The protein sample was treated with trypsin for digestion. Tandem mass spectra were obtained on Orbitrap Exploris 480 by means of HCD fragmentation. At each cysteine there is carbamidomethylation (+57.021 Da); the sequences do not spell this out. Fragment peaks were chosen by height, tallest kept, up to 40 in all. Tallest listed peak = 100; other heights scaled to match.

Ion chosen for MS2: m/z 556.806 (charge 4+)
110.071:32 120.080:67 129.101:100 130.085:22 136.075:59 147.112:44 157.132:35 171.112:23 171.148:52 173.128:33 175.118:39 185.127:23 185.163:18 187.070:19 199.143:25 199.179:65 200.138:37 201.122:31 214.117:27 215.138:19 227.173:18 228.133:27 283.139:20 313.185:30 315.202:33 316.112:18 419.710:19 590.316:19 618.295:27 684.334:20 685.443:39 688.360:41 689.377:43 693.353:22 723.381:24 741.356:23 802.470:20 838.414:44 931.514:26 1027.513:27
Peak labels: 147.112 = y1, 315.202 = y3, 688.360 = y6, 1027.513 = y9, 693.353 = y13 2+, 199.143 = b2, 313.185 = b3, 129.101 = y1-H2O, 130.085 = y1-NH3, 200.138 = y2-H2O, 201.122 = y2-NH3, 171.148 = a2, 110.071 = immonium H, 120.080 = immonium F
Possible peptides:
1. VVNLGATAIGTTVTTHPEFPAK - fairly high, 90%
Monoisotopic mass: 2223.1899 Da
Cleavages seen: 7 of 21
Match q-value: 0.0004
Precursor neutral mass: 2223.195 Da
Order not shown by the fragments: L4-I9, G10-V13, T14-H16, P17-F19, P20-A21